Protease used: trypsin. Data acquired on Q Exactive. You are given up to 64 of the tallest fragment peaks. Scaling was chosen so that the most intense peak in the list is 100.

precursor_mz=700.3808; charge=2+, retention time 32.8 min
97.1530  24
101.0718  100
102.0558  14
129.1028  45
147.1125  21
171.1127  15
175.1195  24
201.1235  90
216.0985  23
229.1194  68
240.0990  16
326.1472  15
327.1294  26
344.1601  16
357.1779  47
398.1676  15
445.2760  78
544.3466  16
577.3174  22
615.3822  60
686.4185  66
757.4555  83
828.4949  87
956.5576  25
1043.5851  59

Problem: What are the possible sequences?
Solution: VEQSQAAAAVGQIK
How sure: firm
Also possible: none in contention

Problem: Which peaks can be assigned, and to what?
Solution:
* 101.07 = imm(Q)
* 102.06 = imm(E)
* 129.10 = y1-18
* 147.11 = y1
* 171.11 = int(AV)
* 201.12 = a2
* 216.10 = int(QS)
* 229.12 = b2
* 357.18 = b3
* 445.28 = y4
* 544.35 = y5
* 577.32 = y12-18^2+
* 615.38 = y6
* 686.42 = y7
* 757.46 = y8
* 828.49 = y9
* 956.56 = y10
* 1043.59 = y11

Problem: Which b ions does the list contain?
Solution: b2 and b3.

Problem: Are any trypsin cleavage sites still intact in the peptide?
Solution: None present.

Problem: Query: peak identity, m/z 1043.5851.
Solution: The ion observed at m/z 1043.5851 is y11. It represents the last 11 residues (SQAAAAVGQIK), charge 1+.

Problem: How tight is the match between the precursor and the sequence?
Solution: Error +0.3 ppm vs. calculated m/z 700.3806.